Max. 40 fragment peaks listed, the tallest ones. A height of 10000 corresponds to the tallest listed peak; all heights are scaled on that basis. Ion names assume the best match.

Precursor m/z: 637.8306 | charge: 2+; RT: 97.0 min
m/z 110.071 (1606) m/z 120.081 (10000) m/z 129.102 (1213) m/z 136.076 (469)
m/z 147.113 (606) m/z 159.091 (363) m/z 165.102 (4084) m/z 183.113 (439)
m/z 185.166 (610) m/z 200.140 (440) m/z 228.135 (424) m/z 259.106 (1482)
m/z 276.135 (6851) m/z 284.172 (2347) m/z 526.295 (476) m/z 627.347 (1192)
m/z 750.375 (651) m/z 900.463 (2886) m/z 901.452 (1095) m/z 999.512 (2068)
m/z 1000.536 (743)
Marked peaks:
m/z 147.11: y1
m/z 284.17: y2
m/z 526.30: y4
m/z 627.35: y5
m/z 900.46: y7
m/z 999.51: y8
m/z 276.14: b2
m/z 129.10: y1-H2O
m/z 259.11: b2-NH3
m/z 200.14: int(QV-CO)
m/z 228.14: int(QV)
m/z 110.07: imm. H
m/z 120.08: imm. F
m/z 159.09: imm. W
Putative IDs:
#1 FQVSWTLEHK | very strong, 99%
Modified residues: none; Molecular formula: C60H87N15O16; Monoisotopic mass: 1273.6455 Da; Intensity explained: 80%; Bond coverage: 6 of 9; Protein: Translocon-associated protein subunit delta (trap-4, Q9U238); Observed mass: 1273.647 Da; Stretches of unproven order: F1-Q2, S4-W5, L7-E8

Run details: Sample: Caenorhabditis elegans. The study asks how C. elegans encodes a learned salt concentration, and seeks neuronal targets of the kinase PKC-1. Neuron-specific proteins were biotinylated by pan-neuronal TurboID and enriched with streptavidin. Total and phosphopeptide profiles were then compared between pkc-1 loss-of-function mutants and worms expressing gain-of-function pkc-1 pan-neuronally, in triplicate. Sample conditions: material: whole animals, neuronal proteins labelled by TurboID; genotype: pan-neuronal pkc-1(A160E) gain of function; pan-neuronal TurboID; time: young adult; extract: streptavidin-enriched proteins, total peptides. Protein cleavage by trypsin. The peptide ions were fragmented by HCD; the mass spectrometer was Q Exactive HF.